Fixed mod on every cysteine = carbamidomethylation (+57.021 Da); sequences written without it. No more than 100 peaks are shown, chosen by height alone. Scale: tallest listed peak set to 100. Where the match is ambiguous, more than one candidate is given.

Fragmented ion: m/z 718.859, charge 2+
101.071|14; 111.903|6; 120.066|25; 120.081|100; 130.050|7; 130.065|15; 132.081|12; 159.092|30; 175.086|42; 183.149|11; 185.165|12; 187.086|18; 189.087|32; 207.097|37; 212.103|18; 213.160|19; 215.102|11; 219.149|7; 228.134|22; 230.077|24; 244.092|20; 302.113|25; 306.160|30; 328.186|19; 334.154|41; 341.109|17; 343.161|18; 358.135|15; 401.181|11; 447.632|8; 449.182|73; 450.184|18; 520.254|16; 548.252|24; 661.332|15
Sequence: FWDVIVQDNLST
Posterior probability: 99%
PTMs: none; Molecular formula: C66H97N15O21; Monoisotopic mass: 1435.6983 Da; Explained intensity: 80%; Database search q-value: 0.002; Protein match: DUF4214 domain-containing protein (Synpcc7942_1128, Q31P61); Organism: Synechococcus elongatus; Measured neutral mass: 1435.703 Da
Labelled peaks: immonium Q 101.071, y(1) 120.066, immonium F 120.081, immonium W 159.092, internal VI-CO 185.165, y(2)-H2O 189.087, y(2) 207.097, internal VI 213.160, internal DV 215.102, internal VQ 228.134, internal DN 230.077, internal QD 244.092, internal WD 302.113, a(2) 306.160, internal DVI 328.186, b(2) 334.154, internal VQD 343.161, internal QDN 358.135, internal WDV 401.181, b(3) 449.182, b(3) isotope 450.184, a(4) 520.254, b(4) 548.252, b(5) 661.332

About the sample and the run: Organism: Synechococcus elongatus PCC 7942 = FACHB-805. Conditions of this sample: strain: PCC 7942; material: isolated thylakoid membranes; genotype: wild type; medium: BG11; treatment: growth light (40 µmol photons m-2 s-1); time: 14 days. Peptides were generated by digestion with trypsin. The instrument used was Q Exactive.